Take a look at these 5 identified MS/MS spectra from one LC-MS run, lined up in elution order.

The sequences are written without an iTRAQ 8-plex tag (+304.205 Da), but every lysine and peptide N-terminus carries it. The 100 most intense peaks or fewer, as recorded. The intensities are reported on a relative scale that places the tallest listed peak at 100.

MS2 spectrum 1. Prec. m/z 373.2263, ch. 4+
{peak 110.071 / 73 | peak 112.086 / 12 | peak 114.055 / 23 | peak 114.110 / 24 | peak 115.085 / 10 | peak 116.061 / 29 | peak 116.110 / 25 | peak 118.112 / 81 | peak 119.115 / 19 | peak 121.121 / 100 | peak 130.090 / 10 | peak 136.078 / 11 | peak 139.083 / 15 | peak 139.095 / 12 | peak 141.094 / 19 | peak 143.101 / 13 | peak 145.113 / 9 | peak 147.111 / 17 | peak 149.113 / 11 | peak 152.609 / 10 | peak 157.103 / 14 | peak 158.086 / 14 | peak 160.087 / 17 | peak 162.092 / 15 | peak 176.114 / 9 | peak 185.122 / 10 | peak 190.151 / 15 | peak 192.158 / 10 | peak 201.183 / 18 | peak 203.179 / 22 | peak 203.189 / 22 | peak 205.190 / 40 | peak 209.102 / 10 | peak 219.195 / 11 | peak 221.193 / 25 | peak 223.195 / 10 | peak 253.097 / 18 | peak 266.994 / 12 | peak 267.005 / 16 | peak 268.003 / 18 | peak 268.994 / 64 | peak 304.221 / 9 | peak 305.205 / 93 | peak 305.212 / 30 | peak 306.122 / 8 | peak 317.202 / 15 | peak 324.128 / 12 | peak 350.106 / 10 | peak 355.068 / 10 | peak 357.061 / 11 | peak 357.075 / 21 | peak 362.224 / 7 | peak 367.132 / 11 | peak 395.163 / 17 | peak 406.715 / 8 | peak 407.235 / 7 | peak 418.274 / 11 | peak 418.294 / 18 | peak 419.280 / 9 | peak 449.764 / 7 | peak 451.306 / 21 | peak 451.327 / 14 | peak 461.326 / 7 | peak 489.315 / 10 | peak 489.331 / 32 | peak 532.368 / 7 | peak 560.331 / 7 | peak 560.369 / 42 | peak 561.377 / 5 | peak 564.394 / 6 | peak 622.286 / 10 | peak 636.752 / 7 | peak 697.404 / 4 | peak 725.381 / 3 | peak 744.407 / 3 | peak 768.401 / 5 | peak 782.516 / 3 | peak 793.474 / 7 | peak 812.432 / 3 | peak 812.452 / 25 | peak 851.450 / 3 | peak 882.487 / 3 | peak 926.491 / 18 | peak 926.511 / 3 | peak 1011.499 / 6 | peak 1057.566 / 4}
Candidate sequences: {"LAAHDNLK": "99%"}
Modifications: only the fixed ones | Elemental formula: C52[13C]14H112N18[15N]2O18 | Monoisotopic mass: 1488.8874 Da | Organism: Felis catus
Fragment annotation: imm. H 110.071 | reporter ion 114.110 | reporter ion 116.110 | reporter ion 118.112 | reporter ion 119.115 | reporter ion 121.121 | tag ion 305.212 | internal AHD 324.128 | internal HDN 367.132 | internal AAHD 395.163 | b1 418.294 | b2 489.331 | a3 532.368 | b3 560.369 | b3 M+1 561.377 | y2 564.394 | y4 793.474 | b5 812.452 | b6 926.491

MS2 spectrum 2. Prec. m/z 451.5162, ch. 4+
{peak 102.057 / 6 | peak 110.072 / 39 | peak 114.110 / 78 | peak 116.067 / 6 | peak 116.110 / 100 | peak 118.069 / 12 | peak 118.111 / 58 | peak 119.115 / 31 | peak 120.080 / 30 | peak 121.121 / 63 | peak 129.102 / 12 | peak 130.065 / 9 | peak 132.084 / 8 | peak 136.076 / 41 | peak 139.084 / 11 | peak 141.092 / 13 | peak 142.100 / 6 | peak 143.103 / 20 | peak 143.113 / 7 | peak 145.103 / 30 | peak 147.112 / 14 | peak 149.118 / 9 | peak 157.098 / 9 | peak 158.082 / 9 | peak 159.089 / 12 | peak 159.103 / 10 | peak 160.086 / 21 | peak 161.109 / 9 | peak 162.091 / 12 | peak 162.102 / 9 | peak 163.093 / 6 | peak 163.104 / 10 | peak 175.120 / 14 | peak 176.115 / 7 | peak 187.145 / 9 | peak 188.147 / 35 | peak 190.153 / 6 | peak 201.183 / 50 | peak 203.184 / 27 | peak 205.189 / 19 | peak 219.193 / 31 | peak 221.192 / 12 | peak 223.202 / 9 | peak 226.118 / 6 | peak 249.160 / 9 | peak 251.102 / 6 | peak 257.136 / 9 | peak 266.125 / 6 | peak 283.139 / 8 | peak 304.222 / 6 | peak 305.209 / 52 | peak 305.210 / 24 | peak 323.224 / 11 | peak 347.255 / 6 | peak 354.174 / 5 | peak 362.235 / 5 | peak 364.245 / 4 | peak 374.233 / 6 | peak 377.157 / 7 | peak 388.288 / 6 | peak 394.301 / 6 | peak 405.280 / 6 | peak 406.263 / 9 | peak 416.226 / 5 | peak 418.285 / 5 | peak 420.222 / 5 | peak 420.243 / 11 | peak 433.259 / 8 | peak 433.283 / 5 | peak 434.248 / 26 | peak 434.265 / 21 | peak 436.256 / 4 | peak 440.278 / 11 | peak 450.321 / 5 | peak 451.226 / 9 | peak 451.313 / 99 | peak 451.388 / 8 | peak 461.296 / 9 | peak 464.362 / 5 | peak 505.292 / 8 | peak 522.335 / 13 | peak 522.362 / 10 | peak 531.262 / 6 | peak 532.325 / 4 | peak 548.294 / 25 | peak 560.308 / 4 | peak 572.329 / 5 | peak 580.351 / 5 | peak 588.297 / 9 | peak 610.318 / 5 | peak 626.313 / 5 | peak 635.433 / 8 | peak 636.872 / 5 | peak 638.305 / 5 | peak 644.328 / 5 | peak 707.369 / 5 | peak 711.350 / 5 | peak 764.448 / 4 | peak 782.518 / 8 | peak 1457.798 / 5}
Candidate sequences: {"EPPQGAHFLAK": "90%"}
Modifications: only the fixed ones | Elemental formula: C69[13C]14H131N21[15N]2O21 | Monoisotopic mass: 1802.0300 Da | Organism: Felis catus
Fragment annotation: imm. H 110.072 | reporter ion 114.110 | reporter ion 116.110 | reporter ion 118.111 | reporter ion 119.115 | reporter ion 121.121 | tag ion 305.210 | a1 406.263 | b1 434.248 | y2 522.362 | y3 635.433 | y9++ 636.872 | y4 782.518

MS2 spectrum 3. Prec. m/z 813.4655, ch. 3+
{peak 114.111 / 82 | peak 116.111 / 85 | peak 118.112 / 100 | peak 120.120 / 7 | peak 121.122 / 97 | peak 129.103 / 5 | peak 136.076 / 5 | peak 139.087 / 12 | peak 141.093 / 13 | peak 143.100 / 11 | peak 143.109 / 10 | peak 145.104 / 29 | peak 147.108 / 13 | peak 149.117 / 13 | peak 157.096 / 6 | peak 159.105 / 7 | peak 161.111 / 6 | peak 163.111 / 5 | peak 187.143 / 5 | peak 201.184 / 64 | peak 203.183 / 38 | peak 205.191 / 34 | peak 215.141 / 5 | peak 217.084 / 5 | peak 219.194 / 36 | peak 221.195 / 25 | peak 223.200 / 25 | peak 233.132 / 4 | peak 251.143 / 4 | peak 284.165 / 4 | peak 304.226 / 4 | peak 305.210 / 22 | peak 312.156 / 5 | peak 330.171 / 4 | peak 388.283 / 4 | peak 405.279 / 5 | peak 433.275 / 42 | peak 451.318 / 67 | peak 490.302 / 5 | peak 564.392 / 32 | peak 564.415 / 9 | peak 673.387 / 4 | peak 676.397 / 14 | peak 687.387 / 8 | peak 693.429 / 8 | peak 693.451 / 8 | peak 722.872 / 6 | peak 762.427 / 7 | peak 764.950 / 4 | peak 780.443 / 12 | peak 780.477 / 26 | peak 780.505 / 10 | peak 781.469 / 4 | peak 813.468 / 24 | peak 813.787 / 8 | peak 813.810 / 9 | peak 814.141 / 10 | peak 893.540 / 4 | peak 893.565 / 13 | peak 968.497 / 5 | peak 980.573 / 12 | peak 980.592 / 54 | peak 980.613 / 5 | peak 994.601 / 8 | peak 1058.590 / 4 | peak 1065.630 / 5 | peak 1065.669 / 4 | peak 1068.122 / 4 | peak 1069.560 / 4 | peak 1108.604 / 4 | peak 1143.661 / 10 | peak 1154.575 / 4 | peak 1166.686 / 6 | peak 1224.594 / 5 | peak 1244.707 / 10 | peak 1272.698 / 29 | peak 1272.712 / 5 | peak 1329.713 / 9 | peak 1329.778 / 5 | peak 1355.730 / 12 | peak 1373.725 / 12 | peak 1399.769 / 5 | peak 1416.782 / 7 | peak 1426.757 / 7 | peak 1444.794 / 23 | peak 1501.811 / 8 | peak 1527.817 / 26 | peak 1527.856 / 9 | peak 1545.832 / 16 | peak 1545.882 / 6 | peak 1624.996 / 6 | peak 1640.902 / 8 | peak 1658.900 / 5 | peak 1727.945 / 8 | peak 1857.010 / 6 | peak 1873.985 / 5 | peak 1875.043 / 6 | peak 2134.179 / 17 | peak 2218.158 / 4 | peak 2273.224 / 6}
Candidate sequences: {"QKDYETATLSEIK": "99%"}
Modifications: only the fixed ones | Elemental formula: C87[13C]21H180N25[15N]3O34 | Monoisotopic mass: 2437.3832 Da | Organism: Felis catus
Fragment annotation: reporter ion 114.111 | reporter ion 116.111 | reporter ion 118.112 | reporter ion 120.120 | reporter ion 121.122 | imm. Y 136.076 | tag ion 305.210 | a1 405.279 | b1 433.275 | y1 451.318 | y2 564.392 | b6++ 687.387 | y3 693.451 | y4 780.477 | parent+++ 813.468 | y5 893.565 | b3 980.592 | y6 994.601 | y7 1065.630 | b4 1143.661 | y8 1166.686 | a5 1244.707 | b5 1272.698 | b6-H2O 1355.730 | b6 1373.725 | a7 1416.782 | b7-H2O 1426.757 | b7 1444.794 | b8-H2O 1527.817 | b8 1545.832 | b9-H2O 1640.902 | b9 1658.900 | b10-H2O 1727.945 | b11-H2O 1857.010

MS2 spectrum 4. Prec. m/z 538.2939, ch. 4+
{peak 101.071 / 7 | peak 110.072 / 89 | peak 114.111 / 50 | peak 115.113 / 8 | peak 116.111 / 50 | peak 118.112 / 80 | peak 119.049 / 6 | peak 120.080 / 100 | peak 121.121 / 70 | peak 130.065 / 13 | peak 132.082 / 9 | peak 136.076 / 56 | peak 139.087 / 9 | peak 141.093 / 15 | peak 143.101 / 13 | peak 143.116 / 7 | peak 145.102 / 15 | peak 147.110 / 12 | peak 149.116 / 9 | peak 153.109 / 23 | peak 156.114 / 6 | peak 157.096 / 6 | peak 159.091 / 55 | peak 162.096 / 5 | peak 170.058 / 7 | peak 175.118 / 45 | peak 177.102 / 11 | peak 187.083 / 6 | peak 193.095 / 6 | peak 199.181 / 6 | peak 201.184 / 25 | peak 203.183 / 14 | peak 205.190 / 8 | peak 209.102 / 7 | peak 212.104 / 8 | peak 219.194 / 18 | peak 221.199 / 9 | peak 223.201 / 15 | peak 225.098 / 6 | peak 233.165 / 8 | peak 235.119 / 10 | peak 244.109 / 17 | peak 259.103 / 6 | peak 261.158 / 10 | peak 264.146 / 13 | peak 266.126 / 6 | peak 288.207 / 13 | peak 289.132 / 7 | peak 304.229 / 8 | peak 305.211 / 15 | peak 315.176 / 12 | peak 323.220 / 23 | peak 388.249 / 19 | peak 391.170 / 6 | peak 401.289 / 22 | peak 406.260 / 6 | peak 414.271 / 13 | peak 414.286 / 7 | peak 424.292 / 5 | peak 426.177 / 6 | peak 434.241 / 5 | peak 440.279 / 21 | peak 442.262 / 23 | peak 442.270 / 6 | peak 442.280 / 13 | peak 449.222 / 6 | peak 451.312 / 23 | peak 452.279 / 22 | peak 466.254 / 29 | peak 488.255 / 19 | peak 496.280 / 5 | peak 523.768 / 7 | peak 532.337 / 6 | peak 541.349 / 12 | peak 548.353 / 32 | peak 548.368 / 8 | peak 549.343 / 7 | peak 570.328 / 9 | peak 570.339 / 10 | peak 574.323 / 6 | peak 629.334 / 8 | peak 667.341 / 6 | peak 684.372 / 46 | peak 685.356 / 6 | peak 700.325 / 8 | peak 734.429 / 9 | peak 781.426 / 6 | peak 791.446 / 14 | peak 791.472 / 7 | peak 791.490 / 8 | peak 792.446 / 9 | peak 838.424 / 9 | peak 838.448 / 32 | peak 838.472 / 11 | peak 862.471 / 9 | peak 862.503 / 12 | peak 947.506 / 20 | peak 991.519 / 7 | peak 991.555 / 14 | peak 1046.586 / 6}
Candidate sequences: {"HQNPGHALEAGWFLLR": "99%"}
Modifications: only the fixed ones | Elemental formula: C92[13C]7H148N29[15N]O24 | Monoisotopic mass: 2149.1488 Da | Organism: Felis catus
Fragment annotation: imm. Q 101.071 | imm. H 110.072 | reporter ion 114.111 | reporter ion 115.113 | reporter ion 116.111 | reporter ion 118.112 | reporter ion 121.121 | imm. W 159.091 | y1 175.118 | internal GHA 266.126 | y2 288.207 | tag ion 305.211 | y3 401.289 | a1 414.271 | b1 442.270 | b6++ 488.255 | y8++ 496.280 | b7++ 523.768 | y4 548.353 | b2 570.328 | b3-NH3 667.341 | b3 684.372 | y5 734.429 | b4 781.426 | y6 791.446 | y6 M+1 792.446 | b5 838.448 | y7 862.503 | y8 991.519

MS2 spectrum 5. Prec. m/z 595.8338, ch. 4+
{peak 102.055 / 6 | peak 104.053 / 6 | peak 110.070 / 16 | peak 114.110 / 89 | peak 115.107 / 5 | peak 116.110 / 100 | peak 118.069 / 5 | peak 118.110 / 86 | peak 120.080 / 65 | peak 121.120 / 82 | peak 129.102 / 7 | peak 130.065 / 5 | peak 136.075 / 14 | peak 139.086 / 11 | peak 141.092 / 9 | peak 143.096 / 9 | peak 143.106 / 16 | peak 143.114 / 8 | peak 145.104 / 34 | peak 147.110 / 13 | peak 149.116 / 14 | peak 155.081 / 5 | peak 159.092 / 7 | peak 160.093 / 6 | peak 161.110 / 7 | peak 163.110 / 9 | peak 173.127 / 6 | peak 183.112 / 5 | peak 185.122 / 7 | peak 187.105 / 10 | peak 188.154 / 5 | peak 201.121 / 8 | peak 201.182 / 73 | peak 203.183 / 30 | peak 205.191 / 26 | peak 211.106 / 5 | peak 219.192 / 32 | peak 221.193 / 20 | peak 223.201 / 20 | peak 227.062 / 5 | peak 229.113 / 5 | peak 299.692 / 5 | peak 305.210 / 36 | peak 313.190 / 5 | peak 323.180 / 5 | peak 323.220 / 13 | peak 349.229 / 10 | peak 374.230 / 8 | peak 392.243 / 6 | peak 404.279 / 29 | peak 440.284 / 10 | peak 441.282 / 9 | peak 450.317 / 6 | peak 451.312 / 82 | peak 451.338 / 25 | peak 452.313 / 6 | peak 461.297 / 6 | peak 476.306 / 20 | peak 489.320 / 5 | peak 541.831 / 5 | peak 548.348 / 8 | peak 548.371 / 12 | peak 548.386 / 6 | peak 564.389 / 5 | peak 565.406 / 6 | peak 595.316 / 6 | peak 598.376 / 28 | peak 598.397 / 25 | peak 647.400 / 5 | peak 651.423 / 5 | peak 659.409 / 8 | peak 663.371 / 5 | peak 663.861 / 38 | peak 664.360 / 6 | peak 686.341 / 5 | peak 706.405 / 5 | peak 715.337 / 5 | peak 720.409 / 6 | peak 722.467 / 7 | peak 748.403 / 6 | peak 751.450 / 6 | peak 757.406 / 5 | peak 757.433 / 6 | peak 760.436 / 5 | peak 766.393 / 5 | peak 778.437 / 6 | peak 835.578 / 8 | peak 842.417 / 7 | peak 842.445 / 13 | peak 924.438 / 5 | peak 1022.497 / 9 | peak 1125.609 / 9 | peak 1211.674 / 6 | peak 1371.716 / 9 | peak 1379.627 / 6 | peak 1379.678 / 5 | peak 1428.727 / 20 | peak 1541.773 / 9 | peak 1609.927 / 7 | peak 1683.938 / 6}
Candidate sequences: {"VKDMEDLEDVFK": "99%"}
Modifications: only the fixed ones | Elemental formula: C85[13C]21H174N23[15N]3O32S | Monoisotopic mass: 2379.3124 Da | Organism: Felis catus
Fragment annotation: imm. E 102.055 | imm. M 104.053 | reporter ion 114.110 | reporter ion 115.107 | reporter ion 116.110 | reporter ion 118.110 | reporter ion 121.120 | y2++ 299.692 | tag ion 305.210 | y3++ 349.229 | b1 404.279 | y1 451.312 | y1 M+1 452.313 | b3++ 476.306 | b4++ 541.831 | y2 598.376 | b6++ 663.861 | b6++ M+1 664.360 | b7++ 720.409 | b9++ 842.445 | b5 1211.674

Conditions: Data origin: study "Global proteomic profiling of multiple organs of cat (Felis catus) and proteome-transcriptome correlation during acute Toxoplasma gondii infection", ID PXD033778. Source organism: Felis catus. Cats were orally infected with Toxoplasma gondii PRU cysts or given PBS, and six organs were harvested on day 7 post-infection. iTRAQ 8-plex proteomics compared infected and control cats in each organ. The sample: time: 7 days post-infection. The digest was prepared with trypsin. The mass spectrometer was TripleTOF 5600.